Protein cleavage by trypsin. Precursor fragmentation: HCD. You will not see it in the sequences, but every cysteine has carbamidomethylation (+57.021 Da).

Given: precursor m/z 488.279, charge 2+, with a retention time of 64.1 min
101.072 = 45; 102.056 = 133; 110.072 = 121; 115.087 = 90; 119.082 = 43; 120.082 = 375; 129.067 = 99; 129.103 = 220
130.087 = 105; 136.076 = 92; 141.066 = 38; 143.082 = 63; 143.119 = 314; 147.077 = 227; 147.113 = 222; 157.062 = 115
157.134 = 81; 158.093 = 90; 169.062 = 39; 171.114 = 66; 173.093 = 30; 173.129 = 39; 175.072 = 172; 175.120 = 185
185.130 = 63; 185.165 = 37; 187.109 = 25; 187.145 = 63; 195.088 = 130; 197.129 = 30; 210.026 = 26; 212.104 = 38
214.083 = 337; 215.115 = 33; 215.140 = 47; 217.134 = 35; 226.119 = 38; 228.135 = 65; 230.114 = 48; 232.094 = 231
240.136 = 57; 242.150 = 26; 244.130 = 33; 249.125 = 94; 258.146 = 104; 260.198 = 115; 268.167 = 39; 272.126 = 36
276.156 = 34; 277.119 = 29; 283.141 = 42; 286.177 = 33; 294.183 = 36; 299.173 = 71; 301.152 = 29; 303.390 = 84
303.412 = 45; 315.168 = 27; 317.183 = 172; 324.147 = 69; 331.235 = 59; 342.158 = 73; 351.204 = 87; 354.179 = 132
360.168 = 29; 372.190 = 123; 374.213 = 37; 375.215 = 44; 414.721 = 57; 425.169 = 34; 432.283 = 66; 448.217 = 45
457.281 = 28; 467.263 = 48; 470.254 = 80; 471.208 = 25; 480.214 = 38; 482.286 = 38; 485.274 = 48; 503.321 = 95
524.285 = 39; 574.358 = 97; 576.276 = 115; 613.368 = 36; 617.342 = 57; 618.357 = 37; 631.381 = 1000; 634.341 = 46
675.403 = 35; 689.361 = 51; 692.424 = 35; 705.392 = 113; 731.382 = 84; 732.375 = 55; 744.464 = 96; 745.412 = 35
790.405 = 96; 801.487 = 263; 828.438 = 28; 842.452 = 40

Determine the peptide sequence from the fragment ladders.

The 2+ precursor at m/z 488.279 corresponds to a neutral mass of 974.543 Da.

y ladder, starting at 19.018 for water plus a proton, read from the C-terminus:
y1 147.113: +128.095 = K
y2 260.198: +113.085 = L/I
y3 331.235: +71.037 = A
y4 432.283: +101.048 = T
y5 503.321: +71.038 = A
y6 574.358: +71.037 = A
y7 631.381: +57.023 = G
y8 744.464: +113.083 = L/I
y9 801.487: +57.023 = G
From the final y ion to the whole peptide (MH+): 174.06 = perhaps S + S

The b series goes from the N-terminus, and its starting value is a proton (1.007):
b2 175.072: +174.065 = perhaps S + S
b3 232.094: +57.022 = G

What the steps support is {174.065}GLGAATALK; they leave the rest open. L stands for leucine or isoleucine, which have the same mass.

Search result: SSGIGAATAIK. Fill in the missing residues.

The gap of 174.065 is SS, calculated 174.064.
The peptide's calculated mass is 974.540 Da.

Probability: 0.99
Fragment ions:
| m/z | ion |
|---|---|
| 129.103 | y1-H2O |
| 130.087 | y1-NH3 |
| 147.077 | a2 |
| 147.113 | y1 |
| 157.062 | b2-H2O |
| 175.072 | b2 |
| 214.083 | b3-H2O |
| 226.119 | internal-AAT-H2O |
| 228.135 | internal-GIG |
| 232.094 | b3 |
| 240.136 | internal-SGI-H2O |
| 242.150 | internal-IGA |
| 244.130 | internal-AAT |
| 258.146 | internal-SGI |
| 260.198 | y2 |
| 268.167 | internal-TAI-H2O |
| 286.177 | internal-TAI |
| 299.173 | internal-GIGA |
| 301.152 | internal-GAAT |
| 315.168 | internal-SGIG |
| 331.235 | y3 |
| 432.283 | y4 |
| 503.321 | y5 |
| 574.358 | y6 |
| 613.368 | y7-H2O |
| 631.381 | y7 |
| 744.464 | y8 |
| 801.487 | y9 |